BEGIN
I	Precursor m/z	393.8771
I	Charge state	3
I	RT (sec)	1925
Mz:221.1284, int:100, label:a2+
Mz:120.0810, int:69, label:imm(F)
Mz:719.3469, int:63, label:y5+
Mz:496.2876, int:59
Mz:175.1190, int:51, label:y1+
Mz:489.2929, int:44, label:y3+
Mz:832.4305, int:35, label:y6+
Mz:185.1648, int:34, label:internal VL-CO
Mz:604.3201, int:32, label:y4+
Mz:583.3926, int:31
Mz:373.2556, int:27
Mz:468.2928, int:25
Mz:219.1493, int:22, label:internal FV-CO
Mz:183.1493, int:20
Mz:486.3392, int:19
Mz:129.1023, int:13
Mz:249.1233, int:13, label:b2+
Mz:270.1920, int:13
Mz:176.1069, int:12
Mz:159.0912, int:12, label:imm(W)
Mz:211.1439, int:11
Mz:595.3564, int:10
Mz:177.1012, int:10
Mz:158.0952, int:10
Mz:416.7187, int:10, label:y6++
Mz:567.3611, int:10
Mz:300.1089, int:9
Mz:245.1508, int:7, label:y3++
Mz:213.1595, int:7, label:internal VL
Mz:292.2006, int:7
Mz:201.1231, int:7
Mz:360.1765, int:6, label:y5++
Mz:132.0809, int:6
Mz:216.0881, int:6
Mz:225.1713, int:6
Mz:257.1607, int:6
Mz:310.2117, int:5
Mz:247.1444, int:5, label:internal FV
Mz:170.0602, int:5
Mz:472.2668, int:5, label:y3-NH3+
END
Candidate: TFVLDDWKR, 0.99
Modified residues: none; Molecular formula: C55H82N14O15; Error: +0.9 ppm; Share of listed intensity explained: 61%; Bonds covered: 6 of 8; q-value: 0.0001; Precursor neutral mass: 1178.609 Da; Specificity: one end was not made by the enzyme; Stretches of unproven order: T1-F2, W7-K8

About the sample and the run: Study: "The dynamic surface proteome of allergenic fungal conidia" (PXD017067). The sample was digested using trypsin. MS used: Q Exactive.